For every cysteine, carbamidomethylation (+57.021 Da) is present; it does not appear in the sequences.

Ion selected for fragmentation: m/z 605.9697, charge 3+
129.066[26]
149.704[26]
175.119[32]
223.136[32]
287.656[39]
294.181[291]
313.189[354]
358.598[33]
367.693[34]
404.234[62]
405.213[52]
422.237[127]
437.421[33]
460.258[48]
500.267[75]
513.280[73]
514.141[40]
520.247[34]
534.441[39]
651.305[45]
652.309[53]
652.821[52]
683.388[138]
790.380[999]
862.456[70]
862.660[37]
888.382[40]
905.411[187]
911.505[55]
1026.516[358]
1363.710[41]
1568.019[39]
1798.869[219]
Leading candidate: RLQDIGVEN(+0.98)SEENRR (prob. 99%)
Molecular formula: C72H122N26O29 | Calculated monoisotopic mass: 1814.8871 Da | Mass error: +0.1 ppm | Share of listed intensity explained: 53% | Protein: Fructose-bisphosphate aldolase (LOC113493218, A0A7E5VF44) | Residues: 71-85 | Organism: Trichoplusia ni
Interpreted peaks:
| m/z | ion |
|---|---|
| 175.12 | y1 |
| 223.14 | y3++ |
| 287.66 | y4++ |
| 790.38 | y6 |
| 905.41 | y7 |
| 652.31 | y11++ |
| 513.28 | b4 |
| 683.39 | b6 |
| 911.51 | b8 |
| 1026.52 | b9 |
| 888.38 | y7-NH3 |

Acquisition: Organisms in this study: Spodoptera frugiperda and Trichoplusia ni. Experimental condition: strain: High Five; material: cells; extract: tryptic peptides, high pH reversed-phase prefractionated; method: MaxQuant Andromeda peak list, HCD FTMS. Digest: trypsin. The peak lists were processed by MaxQuant, which moves fragments of known charge to their 1+ m/z.